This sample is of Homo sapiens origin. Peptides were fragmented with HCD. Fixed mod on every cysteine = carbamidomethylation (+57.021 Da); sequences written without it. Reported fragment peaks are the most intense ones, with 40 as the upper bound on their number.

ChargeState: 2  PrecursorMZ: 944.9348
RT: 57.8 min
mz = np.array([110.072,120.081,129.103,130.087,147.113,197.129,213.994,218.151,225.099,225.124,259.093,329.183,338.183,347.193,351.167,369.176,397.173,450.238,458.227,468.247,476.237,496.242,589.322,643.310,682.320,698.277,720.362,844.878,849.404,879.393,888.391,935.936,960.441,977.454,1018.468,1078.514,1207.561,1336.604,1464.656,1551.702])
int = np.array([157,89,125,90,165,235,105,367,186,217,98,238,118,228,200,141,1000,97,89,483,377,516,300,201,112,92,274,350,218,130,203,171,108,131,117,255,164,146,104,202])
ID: ISHSQEETQEMLEEAK (0.99)
Formula: C77H125N21O32S
Calculated mass: 1887.8520 Da
Precursor mass error: +1.6 ppm
Explained intensity: 58%
Backbone bonds with an ion: 14 of 15
Protein match: Prefoldin subunit 4 (PFDN4, Q9NQP4)
Species: Homo sapiens
Measured neutral mass: 1887.855 Da
Explained peaks:
  147.113 y(1) +K
  218.151 y(2) +A
  347.193 y(3) +E
  476.237 y(4) +E
  589.322 y(5) +L
  720.362 y(6) +M
  849.404 y(7) +E
  1078.514 y(9) +TQ
  1207.561 y(10) +E
  1336.604 y(11) +E
  1464.656 y(12) +Q
  1551.702 y(13) +S
  844.878 y(14)²⁺ +H
  888.391 y(15)²⁺ +S
  338.183 b(3) +ISH
  682.320 b(6) +SQE
  129.103 y(1)-H2O
  130.087 y(1)-NH3
  329.183 y(3)-H2O
  458.227 y(4)-H2O
  960.441 y(8)-NH3
  879.393 y(15)-H2O²⁺
  935.936 prec-H2O²⁺
  225.099 int(SH)
  259.093 int(EE)
  110.072 imm(H)